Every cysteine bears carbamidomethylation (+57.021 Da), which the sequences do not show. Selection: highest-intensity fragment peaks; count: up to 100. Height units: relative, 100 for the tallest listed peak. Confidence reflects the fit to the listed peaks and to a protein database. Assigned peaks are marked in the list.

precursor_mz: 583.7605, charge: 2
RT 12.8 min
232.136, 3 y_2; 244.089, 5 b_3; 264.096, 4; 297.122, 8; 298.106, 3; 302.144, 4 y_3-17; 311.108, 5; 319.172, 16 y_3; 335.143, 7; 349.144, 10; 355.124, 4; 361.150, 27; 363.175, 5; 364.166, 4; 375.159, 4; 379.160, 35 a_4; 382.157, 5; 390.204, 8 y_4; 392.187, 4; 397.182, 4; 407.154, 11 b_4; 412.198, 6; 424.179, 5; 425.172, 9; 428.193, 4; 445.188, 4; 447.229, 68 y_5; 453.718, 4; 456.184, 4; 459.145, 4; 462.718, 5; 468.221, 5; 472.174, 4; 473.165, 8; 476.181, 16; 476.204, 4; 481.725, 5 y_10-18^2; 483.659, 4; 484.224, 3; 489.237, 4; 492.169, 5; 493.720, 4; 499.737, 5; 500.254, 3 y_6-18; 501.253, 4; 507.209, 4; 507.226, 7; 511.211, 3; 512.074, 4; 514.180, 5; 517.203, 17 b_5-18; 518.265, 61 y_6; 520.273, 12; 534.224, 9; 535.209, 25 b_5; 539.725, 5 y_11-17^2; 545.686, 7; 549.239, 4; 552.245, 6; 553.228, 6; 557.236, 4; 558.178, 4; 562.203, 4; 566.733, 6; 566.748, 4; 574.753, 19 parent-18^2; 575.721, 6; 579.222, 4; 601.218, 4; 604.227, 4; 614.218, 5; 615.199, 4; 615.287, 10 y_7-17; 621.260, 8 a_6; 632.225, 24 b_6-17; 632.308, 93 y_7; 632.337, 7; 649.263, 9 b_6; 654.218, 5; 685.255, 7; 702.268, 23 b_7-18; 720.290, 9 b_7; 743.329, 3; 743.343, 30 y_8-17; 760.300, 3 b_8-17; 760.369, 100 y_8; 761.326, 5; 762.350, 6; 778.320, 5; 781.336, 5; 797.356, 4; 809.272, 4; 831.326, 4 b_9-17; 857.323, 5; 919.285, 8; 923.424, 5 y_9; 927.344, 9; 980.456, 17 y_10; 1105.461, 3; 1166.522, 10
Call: ADGYQNAGASGR
Est. probability: 99%
Mods: none | Molecular formula: C46H71N17O19 | Share of listed intensity explained: 61% | Bonds covered: 9 of 11 | From protein: Vitamin B12 receptor (CCNA_01826, A0A0H3C7I0) | Residues: 225-236 | Protein's organism: Caulobacter vibrioides | Precursor neutral mass: 1165.506 Da | Residues the ladder does not order: A1-D2, G11-R12

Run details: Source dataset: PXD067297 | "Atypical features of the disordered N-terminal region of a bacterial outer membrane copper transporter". The sample originates from Caulobacter vibrioides NA1000. Experimental condition: strain: NA1000; medium: PYE. Proteins were cut into peptides with trypsin. Spectrometer: timsTOF Pro.